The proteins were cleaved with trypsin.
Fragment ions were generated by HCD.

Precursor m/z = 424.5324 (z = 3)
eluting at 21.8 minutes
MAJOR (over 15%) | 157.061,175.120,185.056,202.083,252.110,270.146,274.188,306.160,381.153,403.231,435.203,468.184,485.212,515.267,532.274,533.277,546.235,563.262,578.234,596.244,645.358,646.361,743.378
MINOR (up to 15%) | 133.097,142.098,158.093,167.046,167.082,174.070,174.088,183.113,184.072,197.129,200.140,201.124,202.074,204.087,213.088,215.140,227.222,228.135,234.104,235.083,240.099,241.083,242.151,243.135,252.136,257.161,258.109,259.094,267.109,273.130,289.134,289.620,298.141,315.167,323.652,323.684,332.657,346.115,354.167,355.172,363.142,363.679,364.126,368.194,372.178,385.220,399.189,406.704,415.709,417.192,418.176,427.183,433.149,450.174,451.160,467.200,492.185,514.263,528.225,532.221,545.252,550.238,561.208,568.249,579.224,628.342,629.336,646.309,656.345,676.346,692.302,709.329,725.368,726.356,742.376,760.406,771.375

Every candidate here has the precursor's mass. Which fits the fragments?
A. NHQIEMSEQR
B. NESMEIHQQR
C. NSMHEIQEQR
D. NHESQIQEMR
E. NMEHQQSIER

NHESQIQEMR, listed as D. Series b and y, matched ions: 3 for A, 2 for B, 3 for C, 11 for D and 2 for E.

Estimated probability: 99%
Peak assignments:
  175.12 y1
  306.16 y2
  435.20 y3
  563.26 y4
  676.35 y5
  252.11 b2
  381.15 b3
  468.18 b4
  596.24 b5
  709.33 b6
  355.17 b6(2+)
  158.09 y1-17
  289.13 y2-17
  417.19 y3-18
  418.18 y3-17
  545.25 y4-18
  546.24 y4-17
  273.13 y4-18(2+)
  235.08 b2-17
  363.14 b3-18
  364.13 b3-17
  450.17 b4-18
  451.16 b4-17
  578.23 b5-18
  289.62 b5-18(2+)
  692.30 b6-17
  568.25 a5